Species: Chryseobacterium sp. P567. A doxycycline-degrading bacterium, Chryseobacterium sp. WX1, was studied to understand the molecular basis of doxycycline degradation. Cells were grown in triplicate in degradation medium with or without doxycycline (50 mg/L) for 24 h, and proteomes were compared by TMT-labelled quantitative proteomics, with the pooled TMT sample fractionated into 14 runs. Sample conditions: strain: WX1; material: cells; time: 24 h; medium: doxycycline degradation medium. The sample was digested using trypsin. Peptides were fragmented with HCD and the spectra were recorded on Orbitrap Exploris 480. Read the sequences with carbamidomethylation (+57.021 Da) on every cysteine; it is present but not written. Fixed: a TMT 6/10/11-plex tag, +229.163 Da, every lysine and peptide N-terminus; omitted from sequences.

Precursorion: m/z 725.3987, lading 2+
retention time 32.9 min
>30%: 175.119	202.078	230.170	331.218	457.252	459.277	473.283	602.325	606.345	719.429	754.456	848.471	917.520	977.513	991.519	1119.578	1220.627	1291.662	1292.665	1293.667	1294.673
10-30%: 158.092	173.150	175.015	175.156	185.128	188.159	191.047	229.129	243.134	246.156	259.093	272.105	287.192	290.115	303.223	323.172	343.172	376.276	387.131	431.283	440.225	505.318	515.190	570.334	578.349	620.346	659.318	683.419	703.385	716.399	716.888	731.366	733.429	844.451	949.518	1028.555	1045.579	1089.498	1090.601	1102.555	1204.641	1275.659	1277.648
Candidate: TQFIEELNAR, probability 0.99
Modifications: only the fixed ones; Monoisotopic mass: 1448.7826 Da; Mass error: +0.1 ppm; Bonds covered: 9 of 9; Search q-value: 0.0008; Measured neutral mass: 1448.783 Da; Order not fixed by the main ion series: none
Fragment matches:
175.119	y1 +R
246.156	y2 +A
473.283	y4 +LN
602.325	y5 +E
731.366	y6 +E
844.451	y7 +I
991.519	y8 +F
1119.578	y9 +Q
331.218	b1 +T
459.277	b2 +Q
606.345	b3 +F
719.429	b4 +I
848.471	b5 +E
977.513	b6 +E
1090.601	b7 +L
1204.641	b8 +N
158.092	y1-NH3
229.129	y2-NH3
343.172	y3-NH3
1102.555	y9-NH3
303.223	a1
431.283	a2
578.349	a3
949.518	a6
716.399	parent-H2O 2+
716.888	parent-NH3 2+
243.134	int IE
259.093	int EE
230.170	cleaved tag